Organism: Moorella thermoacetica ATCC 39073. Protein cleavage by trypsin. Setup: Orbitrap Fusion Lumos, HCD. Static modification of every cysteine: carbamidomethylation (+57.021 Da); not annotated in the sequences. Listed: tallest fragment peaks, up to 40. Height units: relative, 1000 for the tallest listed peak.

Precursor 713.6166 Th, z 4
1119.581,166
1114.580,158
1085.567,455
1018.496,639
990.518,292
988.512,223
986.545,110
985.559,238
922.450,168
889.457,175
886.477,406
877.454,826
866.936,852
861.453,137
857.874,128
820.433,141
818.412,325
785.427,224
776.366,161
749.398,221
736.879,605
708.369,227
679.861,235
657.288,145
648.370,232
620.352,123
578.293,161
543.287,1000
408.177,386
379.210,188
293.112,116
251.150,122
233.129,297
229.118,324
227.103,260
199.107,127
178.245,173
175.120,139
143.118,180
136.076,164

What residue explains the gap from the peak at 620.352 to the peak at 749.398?
The gap equals 129.046 and corresponds to glutamate (E), which has a residue mass of 129.043.

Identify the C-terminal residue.
Arginine, R.

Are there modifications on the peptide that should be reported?
The answer is no.

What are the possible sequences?
LHQLQEAGIEPYGGPFEVTHSTTAIR (prob. 99%)

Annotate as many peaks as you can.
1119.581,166 b10
1114.580,158 y10
1085.567,455 none
1018.496,639 none
990.518,292 none
988.512,223 none
986.545,110 none
985.559,238 none
922.450,168 y17-H2O²⁺
889.457,175 none
886.477,406 y8
877.454,826 b8
866.936,852 y16²⁺
861.453,137 none
857.874,128 none
820.433,141 b7
818.412,325 y15²⁺
785.427,224 y7
776.366,161 none
749.398,221 b6
736.879,605 y14²⁺
708.369,227 y13²⁺
679.861,235 y12²⁺
657.288,145 none
648.370,232 y6
620.352,123 b5
578.293,161 y16³⁺
543.287,1000 none
408.177,386 none
379.210,188 b3
293.112,116 none
251.150,122 b2
233.129,297 none
229.118,324 int. EV
227.103,260 int. EP
199.107,127 int. EP-CO
178.245,173 none
175.120,139 y1
143.118,180 none
136.076,164 imm(Y)

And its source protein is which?
Lysine--tRNA ligase (lysS, Q2RM49), residues 17 to 42 (not unique: other genes encoding it, 1).